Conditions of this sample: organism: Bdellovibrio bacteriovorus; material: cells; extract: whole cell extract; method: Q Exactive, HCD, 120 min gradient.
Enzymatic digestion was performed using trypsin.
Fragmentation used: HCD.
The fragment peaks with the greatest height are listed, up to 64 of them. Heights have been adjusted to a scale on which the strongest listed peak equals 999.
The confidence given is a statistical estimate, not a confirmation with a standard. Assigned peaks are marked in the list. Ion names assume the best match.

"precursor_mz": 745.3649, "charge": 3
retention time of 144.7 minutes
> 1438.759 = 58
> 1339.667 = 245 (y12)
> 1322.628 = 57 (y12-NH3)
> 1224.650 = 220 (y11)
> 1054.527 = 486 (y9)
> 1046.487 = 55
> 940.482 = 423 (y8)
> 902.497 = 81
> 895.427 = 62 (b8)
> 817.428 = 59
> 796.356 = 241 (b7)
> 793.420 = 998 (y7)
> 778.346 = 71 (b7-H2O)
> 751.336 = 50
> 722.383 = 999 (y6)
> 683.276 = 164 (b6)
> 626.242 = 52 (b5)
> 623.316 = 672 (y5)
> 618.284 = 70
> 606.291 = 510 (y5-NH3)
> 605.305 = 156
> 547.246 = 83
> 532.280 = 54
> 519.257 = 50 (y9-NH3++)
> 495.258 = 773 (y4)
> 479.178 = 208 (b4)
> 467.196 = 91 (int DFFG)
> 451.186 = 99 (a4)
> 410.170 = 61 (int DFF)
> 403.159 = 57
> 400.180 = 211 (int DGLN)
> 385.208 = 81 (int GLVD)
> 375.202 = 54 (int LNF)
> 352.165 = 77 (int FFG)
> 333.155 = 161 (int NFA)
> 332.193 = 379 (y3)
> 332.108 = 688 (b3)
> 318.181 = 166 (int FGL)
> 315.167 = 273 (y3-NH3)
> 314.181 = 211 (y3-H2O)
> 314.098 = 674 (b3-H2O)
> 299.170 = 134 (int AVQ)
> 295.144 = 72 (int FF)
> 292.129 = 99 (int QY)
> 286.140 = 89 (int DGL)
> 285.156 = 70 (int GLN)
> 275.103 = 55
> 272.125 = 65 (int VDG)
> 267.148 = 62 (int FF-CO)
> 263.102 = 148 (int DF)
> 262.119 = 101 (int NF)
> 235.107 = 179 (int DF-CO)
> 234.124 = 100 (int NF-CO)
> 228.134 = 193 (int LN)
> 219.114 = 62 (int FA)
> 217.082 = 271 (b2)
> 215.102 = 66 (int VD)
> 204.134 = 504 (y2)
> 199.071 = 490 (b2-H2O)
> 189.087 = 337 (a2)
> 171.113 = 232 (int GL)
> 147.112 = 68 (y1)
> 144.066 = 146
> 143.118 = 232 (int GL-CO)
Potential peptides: {"N(+0.98)TDFFGLVDGLNFAVQYQGK": 0.98}
Modifications: deamidation on N1; Formula: C103H148N24O32; Calculated monoisotopic mass: 2233.0691 Da; Precursor error: +1.7 ppm; Share of listed intensity explained: 93%; Bond coverage: 17 of 19; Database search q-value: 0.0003; Protein: Outer membrane porin C (ompC, Q8XE41); Protein's organism: Escherichia coli; Neutral mass: 2233.073 Da